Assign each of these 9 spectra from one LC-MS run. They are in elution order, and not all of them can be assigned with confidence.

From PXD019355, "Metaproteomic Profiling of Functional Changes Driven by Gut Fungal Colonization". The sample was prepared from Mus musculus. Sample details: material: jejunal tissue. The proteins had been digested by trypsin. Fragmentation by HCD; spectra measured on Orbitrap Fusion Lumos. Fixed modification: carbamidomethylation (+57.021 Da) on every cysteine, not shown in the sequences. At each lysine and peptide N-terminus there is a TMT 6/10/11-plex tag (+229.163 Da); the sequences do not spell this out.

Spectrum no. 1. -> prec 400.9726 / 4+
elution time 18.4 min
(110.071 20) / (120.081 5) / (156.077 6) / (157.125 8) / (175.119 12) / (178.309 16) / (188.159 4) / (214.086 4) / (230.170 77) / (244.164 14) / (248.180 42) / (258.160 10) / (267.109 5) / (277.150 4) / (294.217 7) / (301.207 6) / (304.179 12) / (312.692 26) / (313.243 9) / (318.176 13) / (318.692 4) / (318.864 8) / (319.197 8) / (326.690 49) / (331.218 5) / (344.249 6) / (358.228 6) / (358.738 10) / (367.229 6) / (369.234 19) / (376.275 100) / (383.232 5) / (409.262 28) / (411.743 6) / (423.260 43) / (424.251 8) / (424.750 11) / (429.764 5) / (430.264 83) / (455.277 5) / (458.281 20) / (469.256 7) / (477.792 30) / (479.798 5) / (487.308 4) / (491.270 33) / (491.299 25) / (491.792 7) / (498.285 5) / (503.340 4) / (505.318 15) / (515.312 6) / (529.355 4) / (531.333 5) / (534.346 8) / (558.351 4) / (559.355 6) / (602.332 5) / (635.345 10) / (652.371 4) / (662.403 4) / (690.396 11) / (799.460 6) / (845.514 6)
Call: REHLTDEDK
Match probability: 99%
Other contenders: none in contention
Modifications: only the fixed ones | Cleavages seen: 6 of 8
Peak annotations:
- 376.275: y1
- 491.299: y2
- 515.312: b2
- 258.160: b2 2+
- 652.371: b3
- 326.690: b3 2+
- 383.232: b4 2+
- 491.270: b6 2+
- 602.332: y3-H2O
- 498.285: b2-NH3
- 635.345: b3-NH3
- 318.176: b3-NH3 2+
- 424.750: b5-H2O 2+
- 110.071: H immonium
- 230.170: intact tag

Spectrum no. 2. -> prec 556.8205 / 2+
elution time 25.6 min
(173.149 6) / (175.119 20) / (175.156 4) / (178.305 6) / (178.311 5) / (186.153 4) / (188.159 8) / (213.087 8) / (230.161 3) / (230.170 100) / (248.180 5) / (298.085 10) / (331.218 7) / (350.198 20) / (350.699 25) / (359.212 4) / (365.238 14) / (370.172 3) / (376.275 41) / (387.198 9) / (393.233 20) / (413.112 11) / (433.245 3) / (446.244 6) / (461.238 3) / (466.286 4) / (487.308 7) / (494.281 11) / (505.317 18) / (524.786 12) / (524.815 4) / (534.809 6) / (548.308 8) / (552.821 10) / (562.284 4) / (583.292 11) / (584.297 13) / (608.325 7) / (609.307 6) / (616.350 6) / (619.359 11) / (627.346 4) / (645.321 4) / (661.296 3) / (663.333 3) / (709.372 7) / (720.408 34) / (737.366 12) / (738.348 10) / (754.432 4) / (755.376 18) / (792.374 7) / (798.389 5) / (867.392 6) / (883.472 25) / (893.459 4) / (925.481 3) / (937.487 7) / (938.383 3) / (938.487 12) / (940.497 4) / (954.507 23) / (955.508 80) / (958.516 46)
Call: not identified

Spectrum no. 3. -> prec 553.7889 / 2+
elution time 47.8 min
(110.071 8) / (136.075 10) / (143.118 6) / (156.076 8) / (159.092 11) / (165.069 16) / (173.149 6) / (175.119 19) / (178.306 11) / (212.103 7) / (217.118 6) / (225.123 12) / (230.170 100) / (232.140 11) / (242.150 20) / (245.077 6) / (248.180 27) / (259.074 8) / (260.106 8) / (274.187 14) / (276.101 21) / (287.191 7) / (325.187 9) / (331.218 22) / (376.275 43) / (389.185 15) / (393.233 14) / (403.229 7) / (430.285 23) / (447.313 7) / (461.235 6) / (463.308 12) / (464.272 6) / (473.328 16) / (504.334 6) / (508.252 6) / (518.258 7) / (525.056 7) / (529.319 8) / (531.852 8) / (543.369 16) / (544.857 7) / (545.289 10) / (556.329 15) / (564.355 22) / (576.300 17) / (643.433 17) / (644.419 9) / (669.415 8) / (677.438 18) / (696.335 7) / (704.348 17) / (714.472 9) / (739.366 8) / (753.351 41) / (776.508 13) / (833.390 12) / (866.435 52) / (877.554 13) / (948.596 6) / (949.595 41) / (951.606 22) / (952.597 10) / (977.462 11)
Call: MIDDEVR
Match probability: 45%
Other contenders: none in contention
Peak annotations:
- 175.119: y1
- 274.187: y2
- 403.229: y3
- 518.258: y4
- 704.348: b4
- 833.390: b5
- 230.170: intact tag

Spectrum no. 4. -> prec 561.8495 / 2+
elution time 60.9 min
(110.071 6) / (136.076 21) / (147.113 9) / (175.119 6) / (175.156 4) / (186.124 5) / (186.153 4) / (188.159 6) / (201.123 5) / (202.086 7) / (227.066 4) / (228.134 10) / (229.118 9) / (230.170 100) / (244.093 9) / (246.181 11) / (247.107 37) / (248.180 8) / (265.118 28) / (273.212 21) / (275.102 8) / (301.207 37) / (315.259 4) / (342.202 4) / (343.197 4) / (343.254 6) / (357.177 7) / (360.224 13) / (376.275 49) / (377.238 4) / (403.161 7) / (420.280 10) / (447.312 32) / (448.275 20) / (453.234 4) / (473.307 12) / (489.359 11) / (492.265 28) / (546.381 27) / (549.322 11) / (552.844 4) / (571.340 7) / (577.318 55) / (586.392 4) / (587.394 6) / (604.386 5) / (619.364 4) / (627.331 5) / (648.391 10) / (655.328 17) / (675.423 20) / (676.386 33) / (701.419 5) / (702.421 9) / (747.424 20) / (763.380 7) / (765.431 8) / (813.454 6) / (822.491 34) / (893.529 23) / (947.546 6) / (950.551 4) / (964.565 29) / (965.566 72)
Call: no peptide assigned

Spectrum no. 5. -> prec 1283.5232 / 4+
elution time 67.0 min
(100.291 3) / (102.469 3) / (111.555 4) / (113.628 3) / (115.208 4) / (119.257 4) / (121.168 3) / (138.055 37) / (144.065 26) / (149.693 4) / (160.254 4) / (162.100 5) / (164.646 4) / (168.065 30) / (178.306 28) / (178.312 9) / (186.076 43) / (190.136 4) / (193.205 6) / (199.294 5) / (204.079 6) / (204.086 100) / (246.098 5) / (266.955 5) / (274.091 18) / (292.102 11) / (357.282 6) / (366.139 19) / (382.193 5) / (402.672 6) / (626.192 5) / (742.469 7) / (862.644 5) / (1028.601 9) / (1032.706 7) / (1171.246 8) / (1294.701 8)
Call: none found

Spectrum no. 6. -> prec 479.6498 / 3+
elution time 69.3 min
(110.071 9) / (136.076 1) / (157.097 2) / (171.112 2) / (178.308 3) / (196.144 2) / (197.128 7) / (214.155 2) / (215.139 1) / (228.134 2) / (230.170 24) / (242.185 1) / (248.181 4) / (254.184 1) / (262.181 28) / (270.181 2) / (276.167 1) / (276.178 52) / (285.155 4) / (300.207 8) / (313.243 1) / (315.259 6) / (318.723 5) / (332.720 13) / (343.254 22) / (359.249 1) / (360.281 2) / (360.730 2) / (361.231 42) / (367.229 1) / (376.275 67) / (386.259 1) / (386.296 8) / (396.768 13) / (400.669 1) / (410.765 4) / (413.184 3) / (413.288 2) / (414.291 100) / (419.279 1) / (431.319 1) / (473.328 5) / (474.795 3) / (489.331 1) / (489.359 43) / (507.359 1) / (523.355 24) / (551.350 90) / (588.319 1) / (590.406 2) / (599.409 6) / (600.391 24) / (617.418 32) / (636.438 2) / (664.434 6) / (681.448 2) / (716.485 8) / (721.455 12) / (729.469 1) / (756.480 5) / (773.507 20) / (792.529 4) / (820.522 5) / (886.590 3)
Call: LAHLGVQIK
Match probability: 99%
Other contenders: none in contention
Modifications: only the fixed ones | Cleavages seen: 8 of 8
Peak annotations:
- 376.275: y1
- 489.359: y2
- 617.418: y3
- 716.485: y4
- 773.507: y5
- 886.590: y6
- 343.254: b1
- 414.291: b2
- 551.350: b3
- 276.178: b3 2+
- 664.434: b4
- 332.720: b4 2+
- 721.455: b5
- 361.231: b5 2+
- 820.522: b6
- 410.765: b6 2+
- 474.795: b7 2+
- 359.249: y1-NH3
- 599.409: y3-H2O
- 600.391: y3-NH3
- 756.480: y5-NH3
- 315.259: a1
- 386.296: a2
- 523.355: a3
- 636.438: a4
- 792.529: a6
- 157.097: GV internal
- 171.112: LG internal
- 228.134: VQ internal
- 270.181: LGV internal
- 285.155: GVQ internal
- 110.071: H immonium
- 230.170: intact tag

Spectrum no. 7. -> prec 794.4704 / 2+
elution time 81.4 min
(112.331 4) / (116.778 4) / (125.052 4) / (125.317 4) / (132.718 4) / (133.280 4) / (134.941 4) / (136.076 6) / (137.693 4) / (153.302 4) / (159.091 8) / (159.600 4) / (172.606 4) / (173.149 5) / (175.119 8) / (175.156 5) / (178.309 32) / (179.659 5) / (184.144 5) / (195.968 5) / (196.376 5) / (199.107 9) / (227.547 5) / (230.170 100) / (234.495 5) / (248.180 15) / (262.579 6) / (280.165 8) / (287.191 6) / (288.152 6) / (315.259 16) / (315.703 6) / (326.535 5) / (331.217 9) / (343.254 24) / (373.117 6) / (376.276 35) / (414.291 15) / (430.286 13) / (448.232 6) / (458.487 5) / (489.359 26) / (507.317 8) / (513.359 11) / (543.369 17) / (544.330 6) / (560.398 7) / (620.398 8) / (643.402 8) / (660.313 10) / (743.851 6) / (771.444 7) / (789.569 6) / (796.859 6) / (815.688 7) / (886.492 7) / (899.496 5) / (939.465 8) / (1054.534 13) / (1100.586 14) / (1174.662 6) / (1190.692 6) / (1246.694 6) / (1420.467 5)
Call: no peptide assigned

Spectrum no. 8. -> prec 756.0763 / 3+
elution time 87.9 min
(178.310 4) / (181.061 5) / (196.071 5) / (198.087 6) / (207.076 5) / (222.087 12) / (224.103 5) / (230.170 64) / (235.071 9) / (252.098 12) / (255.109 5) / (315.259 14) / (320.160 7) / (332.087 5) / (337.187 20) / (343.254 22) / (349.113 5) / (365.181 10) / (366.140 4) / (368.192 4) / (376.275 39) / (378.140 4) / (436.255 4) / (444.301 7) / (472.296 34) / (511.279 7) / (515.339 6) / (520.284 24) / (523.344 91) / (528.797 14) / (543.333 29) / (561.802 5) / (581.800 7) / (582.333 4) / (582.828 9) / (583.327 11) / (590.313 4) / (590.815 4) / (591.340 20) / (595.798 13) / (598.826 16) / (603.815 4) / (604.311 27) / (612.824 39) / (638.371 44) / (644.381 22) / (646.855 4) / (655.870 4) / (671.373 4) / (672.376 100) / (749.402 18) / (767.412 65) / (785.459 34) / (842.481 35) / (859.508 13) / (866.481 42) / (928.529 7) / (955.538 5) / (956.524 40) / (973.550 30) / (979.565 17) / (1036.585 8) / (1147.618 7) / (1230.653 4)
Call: no confident match

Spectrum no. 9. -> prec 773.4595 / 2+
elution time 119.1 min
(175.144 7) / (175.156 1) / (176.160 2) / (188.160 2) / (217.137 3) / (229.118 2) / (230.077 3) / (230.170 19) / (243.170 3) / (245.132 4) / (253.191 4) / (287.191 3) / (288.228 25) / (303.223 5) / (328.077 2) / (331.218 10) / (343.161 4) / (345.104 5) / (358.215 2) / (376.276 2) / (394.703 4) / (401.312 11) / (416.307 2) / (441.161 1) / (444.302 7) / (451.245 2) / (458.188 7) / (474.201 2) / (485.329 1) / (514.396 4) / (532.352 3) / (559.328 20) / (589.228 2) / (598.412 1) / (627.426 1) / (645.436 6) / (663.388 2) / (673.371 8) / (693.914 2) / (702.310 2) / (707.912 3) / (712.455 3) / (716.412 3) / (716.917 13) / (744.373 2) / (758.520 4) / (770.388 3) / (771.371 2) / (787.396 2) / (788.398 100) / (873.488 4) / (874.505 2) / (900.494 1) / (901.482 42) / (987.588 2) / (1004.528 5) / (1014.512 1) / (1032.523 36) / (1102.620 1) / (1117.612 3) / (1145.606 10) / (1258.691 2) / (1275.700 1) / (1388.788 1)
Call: not identified